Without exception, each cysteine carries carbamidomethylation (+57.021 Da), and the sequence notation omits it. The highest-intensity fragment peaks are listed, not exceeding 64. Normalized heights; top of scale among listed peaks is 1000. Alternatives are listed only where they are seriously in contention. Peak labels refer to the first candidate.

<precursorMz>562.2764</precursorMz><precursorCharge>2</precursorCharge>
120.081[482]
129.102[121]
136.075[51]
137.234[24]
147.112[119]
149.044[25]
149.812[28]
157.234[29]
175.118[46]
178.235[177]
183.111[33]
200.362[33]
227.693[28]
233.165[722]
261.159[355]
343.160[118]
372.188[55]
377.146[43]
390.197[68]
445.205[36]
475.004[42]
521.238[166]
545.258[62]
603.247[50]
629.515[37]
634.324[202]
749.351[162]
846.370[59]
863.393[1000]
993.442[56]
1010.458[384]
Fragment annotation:
y1 147.112
y3 390.197
y4 521.238
y5 634.324
y6 749.351
y8 1010.458
b2 261.159
b7 863.393
y1-H2O 129.102
y3-H2O 372.188
y8-NH3 993.442
b7-NH3 846.370
a2 233.165
int(NDL) 343.160
int(FND) 377.146
Imm-F 120.081
Possible identities:
1) LFNDLMENK	99%
Formula: C49H78N12O16S | Theoretical neutral mass: 1122.5379 Da | Precursor mass error: +0.3 ppm | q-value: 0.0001 | Stretches of unproven order: none

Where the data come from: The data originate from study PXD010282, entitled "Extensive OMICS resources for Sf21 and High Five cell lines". The study's record names Spodoptera frugiperda and Trichoplusia ni. Sample conditions: strain: High Five; material: cells; extract: tryptic peptides, high pH reversed-phase prefractionated; method: MaxQuant Andromeda peak list, HCD FTMS. The sample was digested using trypsin. Processing: isotope clusters collapsed and converted to charge 1; other peaks left as measured.